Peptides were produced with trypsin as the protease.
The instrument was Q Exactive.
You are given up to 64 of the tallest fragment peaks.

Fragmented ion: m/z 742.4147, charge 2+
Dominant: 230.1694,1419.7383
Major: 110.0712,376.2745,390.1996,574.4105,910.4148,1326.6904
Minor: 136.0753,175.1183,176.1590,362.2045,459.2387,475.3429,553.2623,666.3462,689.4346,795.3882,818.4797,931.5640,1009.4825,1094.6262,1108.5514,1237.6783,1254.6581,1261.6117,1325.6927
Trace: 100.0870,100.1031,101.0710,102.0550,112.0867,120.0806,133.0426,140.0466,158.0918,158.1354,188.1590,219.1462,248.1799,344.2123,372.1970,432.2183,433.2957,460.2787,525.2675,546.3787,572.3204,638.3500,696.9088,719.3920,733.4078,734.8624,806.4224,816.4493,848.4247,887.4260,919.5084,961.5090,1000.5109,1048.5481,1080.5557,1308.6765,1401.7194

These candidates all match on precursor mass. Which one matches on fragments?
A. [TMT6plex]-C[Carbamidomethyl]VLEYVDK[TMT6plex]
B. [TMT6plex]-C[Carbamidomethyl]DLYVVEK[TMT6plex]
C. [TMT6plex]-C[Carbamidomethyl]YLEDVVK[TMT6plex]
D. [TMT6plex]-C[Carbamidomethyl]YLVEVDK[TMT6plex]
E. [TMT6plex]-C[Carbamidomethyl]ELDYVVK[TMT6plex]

[TMT6plex]-C[Carbamidomethyl]YLEDVVK[TMT6plex], choice C.

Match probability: 99%
Identified fragments: 230.1694 [cleaved tag] | 376.2745 [y1] | 910.4148 [b5] | 574.4105 [y3] | 390.1996 [b1] | 1009.4825 [b6] | 666.3462 [b3] | 136.0753 [Y immonium] | 475.3429 [y2] | 553.2623 [b2] | 1108.5514 [b7] | 795.3882 [b4] | 1094.6262 [y7] | 689.4346 [y4] | 362.2045 [a1] | 931.5640 [y6] | 818.4797 [y5] | 525.2675 [a2] | 638.3500 [a3] | 1080.5557 [a7] | 133.0426 [C(cam) immonium] | 733.4078 [precursor-H2O(2+)] | 102.0550 [E immonium]